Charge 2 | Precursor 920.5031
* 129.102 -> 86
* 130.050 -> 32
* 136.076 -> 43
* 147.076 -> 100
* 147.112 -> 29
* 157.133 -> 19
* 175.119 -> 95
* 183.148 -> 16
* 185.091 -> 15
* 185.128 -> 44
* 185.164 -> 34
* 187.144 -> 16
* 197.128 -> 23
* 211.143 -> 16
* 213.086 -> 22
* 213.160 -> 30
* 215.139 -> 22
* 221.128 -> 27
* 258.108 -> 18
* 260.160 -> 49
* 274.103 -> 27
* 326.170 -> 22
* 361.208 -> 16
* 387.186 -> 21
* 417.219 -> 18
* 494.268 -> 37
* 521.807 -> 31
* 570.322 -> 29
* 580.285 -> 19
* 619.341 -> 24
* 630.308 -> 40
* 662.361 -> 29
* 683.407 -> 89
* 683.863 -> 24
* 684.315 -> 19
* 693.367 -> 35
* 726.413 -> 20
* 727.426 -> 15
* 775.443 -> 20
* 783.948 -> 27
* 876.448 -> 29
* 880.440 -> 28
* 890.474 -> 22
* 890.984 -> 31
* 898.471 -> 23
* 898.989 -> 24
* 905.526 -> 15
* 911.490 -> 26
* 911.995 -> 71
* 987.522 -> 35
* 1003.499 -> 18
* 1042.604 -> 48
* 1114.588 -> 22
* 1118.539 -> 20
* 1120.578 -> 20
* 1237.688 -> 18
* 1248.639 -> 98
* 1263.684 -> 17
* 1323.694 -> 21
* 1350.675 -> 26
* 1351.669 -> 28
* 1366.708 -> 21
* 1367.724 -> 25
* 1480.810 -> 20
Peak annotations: y1+ = 175.119; y11-NH3++ = 662.361; b3+ = 274.103; y13++ = 783.948; precursor-H2O++ = 911.490; y11-NH3+ = 1323.694; b4+ = 387.186; y13-NH3++ = 775.443
Likeliest peptide: SGELISLREEVTHLTR
Match probability: 0.90
Molecular formula: C78H134N24O27; Error: +3.6 ppm; Intensity explained: 13%; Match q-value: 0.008; Source protein: Sperm-associated antigen 5 (SPAG5, Q96R06); Residues: 1062-1077; Stretches of unproven order: S1-E3, I5-T15
Likely interfering peptide: LASAFTEEQAVLYNQR (2+, m/z 920.46): b2+ = 185.128; y3+ = 417.219; y4+ = 580.285; y5+ = 693.367; y9+ = 1120.578

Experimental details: Species listed for the study: Homo sapiens and Mus musculus. Proteins were digested with trypsin. MS used: Q Exactive.